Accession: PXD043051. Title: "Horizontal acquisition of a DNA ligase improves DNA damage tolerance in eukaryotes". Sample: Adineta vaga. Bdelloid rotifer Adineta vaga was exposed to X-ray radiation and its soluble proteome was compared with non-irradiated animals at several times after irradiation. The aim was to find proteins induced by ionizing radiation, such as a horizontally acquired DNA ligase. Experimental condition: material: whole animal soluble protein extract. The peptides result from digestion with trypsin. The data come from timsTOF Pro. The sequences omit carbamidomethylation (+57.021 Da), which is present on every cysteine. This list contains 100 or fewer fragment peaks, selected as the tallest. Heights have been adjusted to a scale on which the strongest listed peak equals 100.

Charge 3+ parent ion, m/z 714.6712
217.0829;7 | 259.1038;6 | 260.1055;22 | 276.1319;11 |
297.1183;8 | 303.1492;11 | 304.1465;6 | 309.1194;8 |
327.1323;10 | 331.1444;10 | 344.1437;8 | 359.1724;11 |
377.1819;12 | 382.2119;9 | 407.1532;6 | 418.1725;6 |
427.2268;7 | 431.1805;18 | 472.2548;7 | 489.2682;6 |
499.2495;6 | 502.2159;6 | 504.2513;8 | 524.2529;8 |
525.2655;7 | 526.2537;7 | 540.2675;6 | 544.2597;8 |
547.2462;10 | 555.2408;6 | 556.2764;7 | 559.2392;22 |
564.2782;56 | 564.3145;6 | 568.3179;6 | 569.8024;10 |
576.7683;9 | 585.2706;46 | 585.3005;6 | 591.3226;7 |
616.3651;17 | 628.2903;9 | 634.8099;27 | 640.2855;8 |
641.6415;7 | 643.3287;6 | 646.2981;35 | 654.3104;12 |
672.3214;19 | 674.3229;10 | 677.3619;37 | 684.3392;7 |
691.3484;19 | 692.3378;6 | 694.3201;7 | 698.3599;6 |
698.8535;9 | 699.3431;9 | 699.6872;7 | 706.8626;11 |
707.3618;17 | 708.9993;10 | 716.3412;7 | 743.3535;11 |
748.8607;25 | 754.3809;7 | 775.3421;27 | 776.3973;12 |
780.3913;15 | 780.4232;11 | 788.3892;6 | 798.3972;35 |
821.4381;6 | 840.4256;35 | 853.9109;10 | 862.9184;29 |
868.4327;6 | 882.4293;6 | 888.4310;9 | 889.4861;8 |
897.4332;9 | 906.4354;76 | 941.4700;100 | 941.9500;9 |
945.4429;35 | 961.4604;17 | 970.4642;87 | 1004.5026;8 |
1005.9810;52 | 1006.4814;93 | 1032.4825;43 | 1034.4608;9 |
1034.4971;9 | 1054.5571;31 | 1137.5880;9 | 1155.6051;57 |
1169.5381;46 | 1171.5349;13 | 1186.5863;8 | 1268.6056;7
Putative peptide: MAGASEVDIVHSGLEQT[-18.0106]MER (prob. 0.55) or MAGASEVDIVHSGLEQTME[-18.0106]R (prob. 0.30)
Same sequence; the site is what is uncertain.
Annotation, assuming the first: 775.34 = y6, 888.43 = y7, 945.44 = y8, 1032.48 = y9, 1169.54 = y10, 585.27 = y10++, 1268.61 = y11, 634.81 = y11++, 691.35 = y12++, 798.40 = y14++, 862.92 = y15++, 906.44 = y16++, 941.95 = y17++, 970.46 = y18++, 1005.98 = y19++, 260.11 = b3, 331.14 = b4, 418.17 = b5, 646.30 = b7, 684.34 = b14++, 748.86 = b15++, 628.29 = y5-H2O, 576.77 = y10-NH3++, 853.91 = y15-H2O++, 897.43 = y16-H2O++, 961.46 = y18-H2O++, 303.15 = a4, 709.00 = p-NH3+++, 217.08 = SE internal, 344.14 = EVD internal, 431.18 = SEVD internal, 1006.48 = y19++ iso1